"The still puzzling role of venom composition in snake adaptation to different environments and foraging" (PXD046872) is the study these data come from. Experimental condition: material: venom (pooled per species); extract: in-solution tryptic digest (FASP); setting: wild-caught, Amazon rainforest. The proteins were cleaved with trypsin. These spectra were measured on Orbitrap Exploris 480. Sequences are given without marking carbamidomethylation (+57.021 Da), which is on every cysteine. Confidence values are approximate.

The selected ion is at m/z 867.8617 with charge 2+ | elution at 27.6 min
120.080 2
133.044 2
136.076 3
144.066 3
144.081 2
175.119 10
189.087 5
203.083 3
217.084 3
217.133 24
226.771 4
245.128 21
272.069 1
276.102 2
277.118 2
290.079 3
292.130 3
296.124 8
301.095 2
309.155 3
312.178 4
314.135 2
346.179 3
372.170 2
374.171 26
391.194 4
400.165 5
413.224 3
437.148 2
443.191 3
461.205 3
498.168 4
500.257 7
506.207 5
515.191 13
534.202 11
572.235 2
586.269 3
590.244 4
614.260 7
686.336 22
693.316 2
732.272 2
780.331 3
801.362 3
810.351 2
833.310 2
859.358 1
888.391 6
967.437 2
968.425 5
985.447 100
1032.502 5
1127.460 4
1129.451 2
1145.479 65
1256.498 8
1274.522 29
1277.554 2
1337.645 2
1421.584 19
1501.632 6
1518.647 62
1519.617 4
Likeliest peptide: DTPFECPSDWSTHR
Conf.: confident, 99%
Modifications: only the fixed ones; Chemical formula: C74H103N21O26S; Calculated mass: 1733.7104 Da; Error: -0.9 ppm; Matched intensity: 85%; Bonds covered: 13 of 13; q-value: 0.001; Precursor neutral mass: 1733.709 Da; Peptide ends: one end was not made by the enzyme
Fragment assignments:
ion	m/z
immonium F	120.08
immonium C(cam)	133.04
y1+	175.12
a2+	189.09
b2+	217.08
internal PF-CO	217.13
internal PF	245.13
internal EC-H2O	272.07
internal FE	277.12
internal EC	290.08
b3-H2O+	296.12
y2+	312.18
b3+	314.14
internal TPF	346.18
internal PFE	374.17
y3+	413.22
internal FEC	437.15
b4-H2O+	443.19
b4+	461.21
y4+	500.26
internal PFEC	534.20
b5-H2O+	572.24
b5+	590.24
y5+	686.34
b6-H2O+	732.27
y6+	801.36
y13++	810.35
p-NH3++	859.36
y7+	888.39
y8-H2O+	967.44
y8-NH3+	968.43
y8+	985.45
y9-H2O+	1127.46
y9+	1145.48
y10-H2O+	1256.50
y10+	1274.52
y11+	1421.58
y12-NH3+	1501.63
y12+	1518.65